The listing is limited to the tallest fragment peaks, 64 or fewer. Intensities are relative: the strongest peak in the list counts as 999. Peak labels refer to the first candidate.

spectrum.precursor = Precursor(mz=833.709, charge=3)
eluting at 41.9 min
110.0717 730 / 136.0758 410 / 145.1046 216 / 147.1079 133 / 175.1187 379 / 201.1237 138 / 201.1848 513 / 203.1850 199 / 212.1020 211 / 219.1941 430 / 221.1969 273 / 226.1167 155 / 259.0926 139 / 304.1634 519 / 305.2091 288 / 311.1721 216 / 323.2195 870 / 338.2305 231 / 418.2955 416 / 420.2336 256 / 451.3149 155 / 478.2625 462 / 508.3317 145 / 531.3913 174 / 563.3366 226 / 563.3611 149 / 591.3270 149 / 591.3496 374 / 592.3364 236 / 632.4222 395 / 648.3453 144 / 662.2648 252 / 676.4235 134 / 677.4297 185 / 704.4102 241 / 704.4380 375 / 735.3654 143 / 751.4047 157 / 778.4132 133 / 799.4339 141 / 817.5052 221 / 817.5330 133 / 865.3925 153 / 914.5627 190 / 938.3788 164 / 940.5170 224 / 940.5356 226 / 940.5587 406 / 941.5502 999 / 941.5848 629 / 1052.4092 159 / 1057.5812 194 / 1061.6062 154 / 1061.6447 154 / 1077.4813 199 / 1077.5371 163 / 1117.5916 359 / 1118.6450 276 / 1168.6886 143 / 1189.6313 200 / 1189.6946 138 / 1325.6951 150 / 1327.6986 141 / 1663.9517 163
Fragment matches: 175.1187 y1 +R; 1077.4813 y8; 420.2336 b1 +(+304.21)-D; 865.3925 b6; 136.0758 imm(Y)
First choice: (+304.21)-DGDDGTEEVTVYDYFVNTR
How sure: about even
Other possibilities: (+304.21)-ESYTRSTSHGSM(+15.99)RGSGC(+57.02)YR [less likely]
Different peptides fit this precursor.
Neutral mass: 2498.105 Da

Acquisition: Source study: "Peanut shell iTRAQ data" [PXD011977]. The sample under study is from Arachis hypogaea. Experimental condition: run type: fraction series; material: shell; extract: high-pH reversed-phase peptide fraction; itraq channels: mixed treatment conditions. Proteolysis was carried out with trypsin. Instrument for these spectra: TripleTOF 5600.